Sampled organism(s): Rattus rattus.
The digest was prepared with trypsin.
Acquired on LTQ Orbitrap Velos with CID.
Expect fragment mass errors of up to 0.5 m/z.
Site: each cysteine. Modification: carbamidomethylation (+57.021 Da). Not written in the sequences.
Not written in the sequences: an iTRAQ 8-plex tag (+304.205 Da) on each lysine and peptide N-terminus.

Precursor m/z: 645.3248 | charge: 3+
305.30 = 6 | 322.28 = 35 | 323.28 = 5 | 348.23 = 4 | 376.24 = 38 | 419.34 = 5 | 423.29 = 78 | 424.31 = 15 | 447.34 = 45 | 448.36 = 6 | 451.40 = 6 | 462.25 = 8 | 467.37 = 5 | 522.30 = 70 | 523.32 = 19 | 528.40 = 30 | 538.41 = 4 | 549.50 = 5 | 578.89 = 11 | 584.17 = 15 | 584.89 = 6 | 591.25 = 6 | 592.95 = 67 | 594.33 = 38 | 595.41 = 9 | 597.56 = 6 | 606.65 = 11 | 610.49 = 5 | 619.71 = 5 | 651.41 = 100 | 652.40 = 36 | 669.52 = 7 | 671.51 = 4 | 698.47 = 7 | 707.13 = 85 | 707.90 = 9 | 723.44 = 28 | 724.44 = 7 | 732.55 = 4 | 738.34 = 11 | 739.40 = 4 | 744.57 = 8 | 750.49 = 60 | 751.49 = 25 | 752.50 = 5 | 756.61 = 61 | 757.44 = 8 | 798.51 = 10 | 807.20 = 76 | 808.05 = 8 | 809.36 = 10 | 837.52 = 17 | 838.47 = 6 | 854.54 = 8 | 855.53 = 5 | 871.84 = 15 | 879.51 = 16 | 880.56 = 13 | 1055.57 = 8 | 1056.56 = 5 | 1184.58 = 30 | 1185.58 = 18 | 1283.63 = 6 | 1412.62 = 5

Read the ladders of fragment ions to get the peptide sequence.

The precursor's neutral mass is 1932.953 Da, given m/z 645.3248 and charge 3+.

Start at 19.018 (water plus a proton) and follow the y series from the C-terminus:
y2 322.28: +303.26 = a gap, perhaps F + R, or M(+15.99) + R
y3 423.29: +101.01 = T
y4 522.30: +99.01 = V
y5 651.41: +129.11 = E
y6 750.49: +99.08 = V
y7 879.51: +129.02 = E
What remains between the final y ion and the whole peptide (MH+)? 1054.45 = a stretch that the mass alone does not identify

b ions, from the N-terminus, starting at a proton (1.007):
b2 447.34: +446.33 = perhaps A + A, after taking off the terminal +304.21
b3 594.33: +146.99 = F
b4 723.44: +129.11 = E
b5 837.52: +114.08 = N
b? 1055.57: +218.05 = a gap, perhaps A + F, or A + M(+15.99), or M + S
b? 1184.58: +129.01 = E
b? 1283.63: +99.05 = V
b? 1412.62: +128.99 = E

The steps fix <gap 446.33>FEN<gap 218.05>EVEVT<gap 303.26>, where a mass stands for residues that they leave open.

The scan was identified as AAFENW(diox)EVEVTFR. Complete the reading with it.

Gap 446.33 -> (itraq8)-AA (446.280)
Gap 218.05 -> W(diox) (218.069)
Gap 303.26 -> FR (303.170)
Calculated mass 1932.952 Da; observed 1932.953 Da.

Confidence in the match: good
Assigned peaks: 322.28 is y2; 423.29 is y3; 522.30 is y4; 651.41 is y5; 750.49 is y6; 879.51 is y7; 549.50 is y8^2; 606.65 is y9^2; 744.57 is y11^2; 447.34 is b2; 594.33 is b3; 723.44 is b4; 837.52 is b5; 1055.57 is b6; 528.40 is b6^2; 1184.58 is b7; 592.95 is b7^2; 1283.63 is b8; 1412.62 is b9; 707.13 is b9^2; 756.61 is b10^2; 807.20 is b11^2; 305.30 is y2-NH3; 348.23 is a1; 419.34 is a2; 424.31 is y3 iso1; 448.36 is b2 iso1; 523.32 is y4 iso1; 595.41 is b3 iso1; 652.40 is y5 iso1; 724.44 is b4 iso1; 751.49 is y6 iso1; 838.47 is b5 iso1; 1056.56 is b6 iso1; 1185.58 is b7 iso1